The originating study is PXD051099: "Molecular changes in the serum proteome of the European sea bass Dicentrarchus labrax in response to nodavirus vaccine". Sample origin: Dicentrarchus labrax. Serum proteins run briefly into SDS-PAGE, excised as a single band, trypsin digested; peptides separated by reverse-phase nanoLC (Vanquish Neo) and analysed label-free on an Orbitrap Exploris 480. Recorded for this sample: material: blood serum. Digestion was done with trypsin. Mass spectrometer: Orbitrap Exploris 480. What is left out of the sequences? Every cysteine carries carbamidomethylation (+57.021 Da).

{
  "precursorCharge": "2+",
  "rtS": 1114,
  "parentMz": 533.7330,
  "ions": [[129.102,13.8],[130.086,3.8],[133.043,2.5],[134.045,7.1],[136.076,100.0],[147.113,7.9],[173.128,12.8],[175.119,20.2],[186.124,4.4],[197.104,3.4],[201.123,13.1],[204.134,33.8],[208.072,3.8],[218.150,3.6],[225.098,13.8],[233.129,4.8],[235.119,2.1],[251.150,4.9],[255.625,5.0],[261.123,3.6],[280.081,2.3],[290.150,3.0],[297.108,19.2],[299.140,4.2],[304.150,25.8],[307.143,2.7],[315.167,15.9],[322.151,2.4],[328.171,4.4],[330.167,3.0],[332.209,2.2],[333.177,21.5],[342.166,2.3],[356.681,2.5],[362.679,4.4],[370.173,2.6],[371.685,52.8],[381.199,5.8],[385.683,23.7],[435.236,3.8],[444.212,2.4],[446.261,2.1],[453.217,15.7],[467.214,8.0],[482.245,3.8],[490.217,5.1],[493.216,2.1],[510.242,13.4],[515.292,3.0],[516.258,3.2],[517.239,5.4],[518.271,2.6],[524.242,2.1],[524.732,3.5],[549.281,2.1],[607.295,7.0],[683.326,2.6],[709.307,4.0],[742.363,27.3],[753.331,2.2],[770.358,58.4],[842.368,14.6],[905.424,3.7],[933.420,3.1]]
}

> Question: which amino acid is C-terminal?
D = aspartate.

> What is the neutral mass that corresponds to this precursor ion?
A neutral mass of 1065.451 Da follows from (m/z − 1.00728) × 2.

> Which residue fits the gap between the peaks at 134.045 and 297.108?
The distance between the peaks is 163.063, which fits the residue mass of tyrosine (Y), 163.063.

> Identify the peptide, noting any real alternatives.
* SHREPYYD | 0.99

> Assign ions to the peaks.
{"134.045": "y1", "297.108": "y2", "842.368": "y6", "490.217": "y7++", "225.098": "b2", "381.199": "b3", "510.242": "b4", "255.625": "b4++", "607.295": "b5", "304.150": "b5++", "770.358": "b6", "385.683": "b6++", "933.420": "b7", "467.214": "b7++", "493.216": "b4-NH3", "753.331": "b6-NH3", "197.104": "a2", "482.245": "a4", "742.363": "a6", "905.424": "a7", "524.732": "prec-H2O++", "233.129": "int. PY-CO", "261.123": "int. PY", "136.076": "Imm-Y"}